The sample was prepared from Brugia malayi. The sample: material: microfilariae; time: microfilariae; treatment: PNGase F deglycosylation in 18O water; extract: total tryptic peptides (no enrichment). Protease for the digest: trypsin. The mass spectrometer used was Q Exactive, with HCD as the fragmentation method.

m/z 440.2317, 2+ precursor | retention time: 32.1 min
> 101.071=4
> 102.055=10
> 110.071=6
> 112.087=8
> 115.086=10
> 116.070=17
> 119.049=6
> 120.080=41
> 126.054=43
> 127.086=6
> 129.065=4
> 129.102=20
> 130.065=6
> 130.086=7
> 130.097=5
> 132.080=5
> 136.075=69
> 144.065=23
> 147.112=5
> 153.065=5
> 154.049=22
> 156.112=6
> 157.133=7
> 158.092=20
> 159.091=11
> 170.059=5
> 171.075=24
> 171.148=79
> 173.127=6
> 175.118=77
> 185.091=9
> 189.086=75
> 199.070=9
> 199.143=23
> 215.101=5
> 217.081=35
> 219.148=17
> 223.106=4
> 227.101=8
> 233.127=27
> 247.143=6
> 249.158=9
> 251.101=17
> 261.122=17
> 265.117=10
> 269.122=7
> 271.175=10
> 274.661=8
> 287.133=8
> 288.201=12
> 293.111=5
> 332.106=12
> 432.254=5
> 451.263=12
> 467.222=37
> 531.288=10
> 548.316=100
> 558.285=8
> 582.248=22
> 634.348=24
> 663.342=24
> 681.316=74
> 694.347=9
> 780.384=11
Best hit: VVVDYER, 0.99
PTMs: none
Chemical formula: C39H62N10O13
Theoretical neutral mass: 878.4498 Da
Precursor error: -1.1 ppm
Measured neutral mass: 878.449 Da
Annotation:
- Imm-E, 102.055
- Imm-R-NH3, 112.087
- Imm-Y, 136.075
- y1-NH3+, 158.092
- a2+, 171.148
- y1+, 175.118
- b2+, 199.143
- y2-NH3+, 287.133
- y3+, 467.222
- b5-H2O+, 558.285
- y4+, 582.248
- y5+, 681.316
- y6+, 780.384